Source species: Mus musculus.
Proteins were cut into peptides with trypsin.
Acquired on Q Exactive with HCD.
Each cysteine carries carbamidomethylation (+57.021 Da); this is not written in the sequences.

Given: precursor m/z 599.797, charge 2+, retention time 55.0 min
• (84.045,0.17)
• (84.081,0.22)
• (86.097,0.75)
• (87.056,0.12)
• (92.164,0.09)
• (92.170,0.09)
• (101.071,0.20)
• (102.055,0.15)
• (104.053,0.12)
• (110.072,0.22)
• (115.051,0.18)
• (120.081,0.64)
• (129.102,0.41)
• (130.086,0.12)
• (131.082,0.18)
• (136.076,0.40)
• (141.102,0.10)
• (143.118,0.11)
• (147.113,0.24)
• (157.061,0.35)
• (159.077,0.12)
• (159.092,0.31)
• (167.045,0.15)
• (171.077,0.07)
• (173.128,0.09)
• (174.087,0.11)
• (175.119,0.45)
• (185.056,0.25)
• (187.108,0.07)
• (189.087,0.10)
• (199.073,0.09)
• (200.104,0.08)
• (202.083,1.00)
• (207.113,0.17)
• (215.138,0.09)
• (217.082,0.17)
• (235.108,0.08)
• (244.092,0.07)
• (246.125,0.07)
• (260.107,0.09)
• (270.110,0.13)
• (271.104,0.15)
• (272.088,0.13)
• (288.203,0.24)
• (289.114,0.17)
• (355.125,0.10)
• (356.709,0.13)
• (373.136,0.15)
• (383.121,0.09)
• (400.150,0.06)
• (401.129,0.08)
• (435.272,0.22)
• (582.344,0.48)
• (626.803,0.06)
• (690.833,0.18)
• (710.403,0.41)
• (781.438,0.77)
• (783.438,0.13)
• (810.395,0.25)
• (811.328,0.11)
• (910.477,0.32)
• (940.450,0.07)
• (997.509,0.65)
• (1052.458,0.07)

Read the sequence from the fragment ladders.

The neutral mass calculated from the precursor m/z 599.797 and charge 2+ is 1197.579 Da.

y ladder, starting at 19.018 for water plus a proton, read from the C-terminus:
y1 175.119: +156.101 = R
y2 288.203: +113.084 = L/I
y3 435.272: +147.069 = F
y4 582.344: +147.072 = F
y5 710.403: +128.059 = Q
y6 781.438: +71.035 = A
y7 910.477: +129.039 = E
y8 997.509: +87.032 = S
The last y ion falls 201.08 short of MH+, which corresponds to perhaps N + S (order unknown)

b ions: N-terminus first, starting mass one proton (1.007):
b2 202.083: +201.076 = perhaps N + S (order unknown)
b3 289.114: +87.031 = S

Partial sequence: [201.076]SEAQFFLR. Leu and Ile weigh the same, so both are written L.

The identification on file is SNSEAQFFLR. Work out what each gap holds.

SN weighs 201.075, for the gap of 201.076.
The whole peptide comes to 1197.578 Da, against 1197.579 measured.

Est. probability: 99%
Fragment assignments:
84.045 → immonium E-H2O
86.097 → immonium L/I
87.056 → immonium N
101.071 → immonium Q
102.055 → immonium E
120.081 → immonium F
174.087 → a2
175.119 → y1
185.056 → b2-NH3
189.087 → int(SE-CO)
199.073 → int(SE-H2O)
200.104 → int(AQ)
202.083 → b2
217.082 → int(SE)
271.104 → b3-H2O
272.088 → b3-NH3
288.203 → y2
289.114 → b3
400.150 → b4-H2O
401.129 → b4-NH3
435.272 → y3
582.344 → y4
710.403 → y5
781.438 → y6
910.477 → y7
997.509 → y8